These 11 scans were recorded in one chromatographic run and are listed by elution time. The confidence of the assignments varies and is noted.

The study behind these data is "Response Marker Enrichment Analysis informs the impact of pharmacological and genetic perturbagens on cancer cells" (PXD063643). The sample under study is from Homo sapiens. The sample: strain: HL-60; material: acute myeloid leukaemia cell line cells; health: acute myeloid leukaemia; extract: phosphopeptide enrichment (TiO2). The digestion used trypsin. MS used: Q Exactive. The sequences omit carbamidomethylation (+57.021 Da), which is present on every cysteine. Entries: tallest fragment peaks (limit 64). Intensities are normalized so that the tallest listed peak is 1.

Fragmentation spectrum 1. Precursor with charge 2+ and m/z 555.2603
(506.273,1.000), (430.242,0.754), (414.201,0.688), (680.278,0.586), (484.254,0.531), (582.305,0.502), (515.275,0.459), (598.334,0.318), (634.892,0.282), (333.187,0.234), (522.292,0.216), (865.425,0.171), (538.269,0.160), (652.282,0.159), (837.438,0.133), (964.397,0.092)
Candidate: SRTS[Phospho]PAPWK (leaning, 65%); alternatively S[Phospho]RTSPAPWK (doubtful, 25%); alternatively SRT[Phospho]SPAPWK (doubtful, 10%)
Positional isomers that this scan does not fully resolve.
Source protein: Serine/arginine repetitive matrix protein 2 (SRRM2, Q9UQ35)
Explained peaks for the leading candidate:
333.19: y2
430.24: y3
484.25: y4-NH3
506.27: precursor-H3PO4 2+
582.31: b6-H3PO4
598.33: y5
652.28: a6
680.28: b6
865.43: b8-H3PO4

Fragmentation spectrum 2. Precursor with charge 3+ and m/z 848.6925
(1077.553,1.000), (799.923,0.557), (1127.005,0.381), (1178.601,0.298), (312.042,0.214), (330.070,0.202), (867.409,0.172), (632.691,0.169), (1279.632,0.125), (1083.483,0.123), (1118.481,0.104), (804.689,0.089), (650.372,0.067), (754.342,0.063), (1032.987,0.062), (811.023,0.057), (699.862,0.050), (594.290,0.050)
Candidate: GHS[Phospho]TGYESDNHTTPILCGAQYR (doubtful, 25%); alternatively GHSTGYES[Phospho]DNHTTPILCGAQYR (doubtful, 25%); alternatively GHSTGY[Phospho]ESDNHTTPILCGAQYR (doubtful, 20%); alternatively GHST[Phospho]GYESDNHTTPILCGAQYR (doubtful, 15%); alternatively another sequence or form (doubtful, 15%)
Positional isomers that this scan does not fully resolve.
Source protein: Isoform 2 of Wilms tumor protein (WT1, P19544-2)
Explained peaks for the leading candidate:
594.29: y5
699.86: y12-H2O 2+
754.34: y6
867.41: y7
1077.55: y9
1083.48: y19-NH3 2+
1178.60: y10
1279.63: y11

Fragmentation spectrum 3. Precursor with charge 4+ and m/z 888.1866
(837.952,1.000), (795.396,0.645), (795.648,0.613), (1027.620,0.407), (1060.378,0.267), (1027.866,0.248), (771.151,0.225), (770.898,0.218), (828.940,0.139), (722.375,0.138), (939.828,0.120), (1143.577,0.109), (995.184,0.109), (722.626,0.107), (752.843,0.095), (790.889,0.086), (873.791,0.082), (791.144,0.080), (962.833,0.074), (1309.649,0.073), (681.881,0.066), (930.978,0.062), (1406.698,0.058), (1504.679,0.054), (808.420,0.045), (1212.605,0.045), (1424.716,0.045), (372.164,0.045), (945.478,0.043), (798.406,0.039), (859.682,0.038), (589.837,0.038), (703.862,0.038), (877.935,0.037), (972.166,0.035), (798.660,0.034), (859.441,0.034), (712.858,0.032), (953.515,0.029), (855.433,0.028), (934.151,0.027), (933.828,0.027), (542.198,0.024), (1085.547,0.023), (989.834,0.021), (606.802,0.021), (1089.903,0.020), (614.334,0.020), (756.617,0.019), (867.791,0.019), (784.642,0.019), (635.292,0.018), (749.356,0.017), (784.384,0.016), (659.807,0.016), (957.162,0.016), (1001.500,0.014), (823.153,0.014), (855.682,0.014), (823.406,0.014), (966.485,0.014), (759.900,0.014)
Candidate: WGQPPS[Phospho]PTPVPRPPDADPNTPSPKPLEGRPER (tentative, 45%); alternatively WGQPPSPT[Phospho]PVPRPPDADPNTPSPKPLEGRPER (tentative, 40%)
Positional isomers that this scan does not fully resolve.
Source protein: Chromodomain-helicase-DNA-binding protein 4 (CHD4, Q14839)
Explained peaks for the leading candidate:
372.16: b3
589.84: y10 2+
614.33: y5
635.29: b6-H3PO4
681.88: y12 2+
795.40: y29 4+
795.65: y29 4+ isotope
808.42: y22 3+
828.94: y15-H2O 2+
837.95: y15 2+
873.79: y24 3+
930.98: y17 2+
939.83: y26 3+
953.52: y8
1085.55: y20 2+

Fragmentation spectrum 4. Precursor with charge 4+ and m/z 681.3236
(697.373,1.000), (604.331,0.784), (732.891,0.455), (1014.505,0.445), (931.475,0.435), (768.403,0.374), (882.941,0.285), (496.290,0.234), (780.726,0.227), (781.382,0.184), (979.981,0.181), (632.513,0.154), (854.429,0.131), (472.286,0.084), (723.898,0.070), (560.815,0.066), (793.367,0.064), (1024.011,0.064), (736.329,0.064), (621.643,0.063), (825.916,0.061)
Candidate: AAAAPGASPS[Phospho]PGGDAAWSEAGPGPRPLAR (leaning, 80%); alternatively AAAAPGAS[Phospho]PSPGGDAAWSEAGPGPRPLAR (doubtful, 10%)
Positional isomers that this scan does not fully resolve.
Source protein: DNA mismatch repair protein Msh6 (MSH6, P52701)
Explained peaks for the leading candidate:
496.29: y10 2+
560.82: y11 2+
604.33: y12 2+
697.37: y13 2+
732.89: y14 2+
768.40: y15 2+
825.92: y16 2+
854.43: y17 2+
882.94: y18 2+
931.48: y19 2+
1014.51: y21-H3PO4 2+

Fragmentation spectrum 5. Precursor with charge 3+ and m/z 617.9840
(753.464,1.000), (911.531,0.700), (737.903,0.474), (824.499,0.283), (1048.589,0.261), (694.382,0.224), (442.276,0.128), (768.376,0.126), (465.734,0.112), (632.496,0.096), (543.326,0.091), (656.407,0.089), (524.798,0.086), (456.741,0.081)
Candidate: S[Phospho]PISPELHSAPLTPVAR (fairly confident, 95%)
Calculated mass: 1850.9292 Da | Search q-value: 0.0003 | Source protein: KAT8 regulatory NSL complex subunit 1 (KANSL1, Q7Z3B3)
Explained peaks:
442.28: y4
465.73: b9-H3PO4 2+
524.80: y10 2+
543.33: y5
656.41: y6
694.38: y13 2+
737.90: y14 2+
753.46: y7
824.50: y8
911.53: y9
1048.59: y10

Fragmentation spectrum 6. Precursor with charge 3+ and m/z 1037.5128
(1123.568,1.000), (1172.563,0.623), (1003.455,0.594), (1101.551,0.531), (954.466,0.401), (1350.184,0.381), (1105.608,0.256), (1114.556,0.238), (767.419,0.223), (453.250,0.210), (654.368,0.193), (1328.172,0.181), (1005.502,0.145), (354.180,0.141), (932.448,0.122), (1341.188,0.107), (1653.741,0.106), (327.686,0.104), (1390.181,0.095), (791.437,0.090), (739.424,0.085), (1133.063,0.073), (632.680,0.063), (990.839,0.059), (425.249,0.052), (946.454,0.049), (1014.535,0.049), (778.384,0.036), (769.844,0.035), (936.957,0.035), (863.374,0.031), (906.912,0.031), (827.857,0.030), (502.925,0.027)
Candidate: KWPQGAVPQLPPSAPATSEMTTT[Phospho]PERPR (doubtful, 35%); alternatively KWPQGAVPQLPPSAPATS[Phospho]EMTTTPERPR (doubtful, 10%); alternatively KWPQGAVPQLPPSAPATSEMT[Phospho]TTPERPR (doubtful, 5%); alternatively KWPQGAVPQLPPSAPAT[Phospho]SEMTTTPERPR (doubtful, 5%); alternatively another sequence or form (tentative, 45%)
Positional isomers that this scan does not fully resolve.
Explained peaks for the leading candidate:
327.69: y5 2+
654.37: y5
739.42: a7
767.42: b7
769.84: y13-H2O 2+
778.38: y14-H3PO4 2+
954.47: y18-H3PO4 2+
1003.46: y18 2+
1105.61: b10
1123.57: y21-H3PO4 2+
1172.56: y21 2+
1653.74: y14

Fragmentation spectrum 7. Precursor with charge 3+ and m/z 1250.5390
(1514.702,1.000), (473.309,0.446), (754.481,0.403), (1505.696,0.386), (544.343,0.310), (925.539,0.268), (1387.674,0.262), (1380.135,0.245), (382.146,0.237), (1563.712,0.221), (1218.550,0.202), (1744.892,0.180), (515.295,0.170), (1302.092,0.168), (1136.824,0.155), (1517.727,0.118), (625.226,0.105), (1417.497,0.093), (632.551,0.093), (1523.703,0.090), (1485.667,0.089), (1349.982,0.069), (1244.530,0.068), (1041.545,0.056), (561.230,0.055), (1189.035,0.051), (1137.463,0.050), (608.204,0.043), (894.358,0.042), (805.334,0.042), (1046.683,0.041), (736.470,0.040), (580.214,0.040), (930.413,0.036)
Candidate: YM[Oxidation]AENPTAGVVQEEEEDNLEYDS[Phospho]DGNPIAPTKK (leaning, 75%); alternatively YM[Oxidation]AENPTAGVVQEEEEDNLEY[Phospho]DSDGNPIAPTKK (doubtful, 15%)
Positional isomers that this scan does not fully resolve.
Source protein: ATP-dependent RNA helicase DDX42 (DDX42, Q86XP3)
Explained peaks for the leading candidate:
382.15: b3
473.31: y4
544.34: y5
561.23: b5-CH4SO
608.20: b5-NH3
625.23: b5
736.47: y7-H2O
754.48: y7
805.33: b7-H2O
894.36: b8
925.54: y9
1244.53: precursor-H2O 3+
1387.67: y13-H3PO4
1485.67: y13

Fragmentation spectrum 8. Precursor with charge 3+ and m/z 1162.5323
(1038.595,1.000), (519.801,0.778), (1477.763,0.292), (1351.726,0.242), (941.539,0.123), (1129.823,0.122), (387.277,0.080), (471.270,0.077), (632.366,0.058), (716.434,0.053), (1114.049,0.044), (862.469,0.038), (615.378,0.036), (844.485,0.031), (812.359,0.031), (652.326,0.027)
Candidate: TYEQIKVDENENCSSLGS[Phospho]PSEPPQTLDLVR (fairly confident, 85%); alternatively another sequence or form (doubtful, 15%)
Calculated mass: 3484.5705 Da | Source protein: Regulation of nuclear pre-mRNA domain-containing protein 1A (RPRD1A, Q96P16)
Explained peaks:
387.28: y3
471.27: y8 2+
519.80: y9 2+
615.38: y5
652.33: int(PPQTLD)
716.43: y6
812.36: b13 2+
844.49: y7
862.47: b7
941.54: y8
1038.60: y9
1351.73: y12
1477.76: y14-H3PO4

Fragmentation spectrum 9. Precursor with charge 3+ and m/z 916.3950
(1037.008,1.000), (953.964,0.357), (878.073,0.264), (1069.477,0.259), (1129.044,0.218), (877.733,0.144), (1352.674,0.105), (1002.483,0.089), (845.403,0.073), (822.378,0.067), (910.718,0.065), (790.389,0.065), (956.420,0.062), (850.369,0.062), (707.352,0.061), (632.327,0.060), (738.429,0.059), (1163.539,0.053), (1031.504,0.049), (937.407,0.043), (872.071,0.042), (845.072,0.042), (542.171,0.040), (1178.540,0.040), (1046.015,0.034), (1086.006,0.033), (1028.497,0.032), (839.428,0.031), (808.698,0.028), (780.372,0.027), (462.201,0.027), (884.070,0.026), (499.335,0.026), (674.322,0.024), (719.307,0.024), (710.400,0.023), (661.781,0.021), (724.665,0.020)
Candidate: QPS[Phospho]PSPS[Phospho]PTERAPASEEEFQFLR (leaning, 75%); alternatively QPS[Phospho]PS[Phospho]PSPTERAPASEEEFQFLR (doubtful, 10%); alternatively another sequence or form (doubtful, 15%)
Positional isomers that this scan does not fully resolve.
Source protein: Protein PML (PML, P29590)
Explained peaks for the leading candidate:
710.40: y5
790.39: y13 2+
839.43: y6
910.72: precursor-NH3 3+
953.96: y16 2+
1037.01: y18-H3PO4 2+
1086.01: y18 2+
1129.04: y20-H3PO4 2+
1352.67: y11

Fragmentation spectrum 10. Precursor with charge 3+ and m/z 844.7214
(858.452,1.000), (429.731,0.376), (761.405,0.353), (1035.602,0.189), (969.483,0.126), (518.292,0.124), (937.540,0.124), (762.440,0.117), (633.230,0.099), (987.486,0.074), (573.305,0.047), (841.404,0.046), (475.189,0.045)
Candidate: LGSSDILNYS[Phospho]GNLMEPPFQNQK (doubtful, 20%); alternatively LGSS[Phospho]DILNYSGNLMEPPFQNQK (doubtful, 15%); alternatively LGSSDILNY[Phospho]SGNLMEPPFQNQK (doubtful, 15%); alternatively LGS[Phospho]SDILNYSGNLMEPPFQNQK (doubtful, 15%); alternatively another sequence or form (doubtful, 35%)
Positional isomers that this scan does not fully resolve.
Explained peaks for the leading candidate:
429.73: y7 2+
761.41: y6
841.40: y7-NH3
858.45: y7
969.48: y8-H2O
987.49: y8

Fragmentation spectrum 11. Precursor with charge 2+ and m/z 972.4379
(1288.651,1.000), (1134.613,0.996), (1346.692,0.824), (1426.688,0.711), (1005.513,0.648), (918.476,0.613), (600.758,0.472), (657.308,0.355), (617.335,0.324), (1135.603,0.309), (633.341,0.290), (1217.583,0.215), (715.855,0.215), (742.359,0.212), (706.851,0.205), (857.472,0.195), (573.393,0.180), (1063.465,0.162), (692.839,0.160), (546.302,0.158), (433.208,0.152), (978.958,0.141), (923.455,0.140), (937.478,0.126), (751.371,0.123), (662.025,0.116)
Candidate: SSLNSS[Phospho]PWSGLMALGNSR (tentative, 55%); alternatively SSLNS[Phospho]SPWSGLMALGNSR (doubtful, 15%); alternatively S[Phospho]SLNSSPWSGLMALGNSR (doubtful, 10%); alternatively SS[Phospho]LNSSPWSGLMALGNSR (doubtful, 5%)
Positional isomers that this scan does not fully resolve.
Source protein: Dolichyl-diphosphooligosaccharide--protein glycosyltransferase subunit STT3B (STT3B, Q8TCJ2)
Explained peaks for the leading candidate:
433.21: y4
546.30: y5
617.34: y6
918.48: y9
923.46: precursor-H3PO4 2+
1005.51: y10
1288.65: y12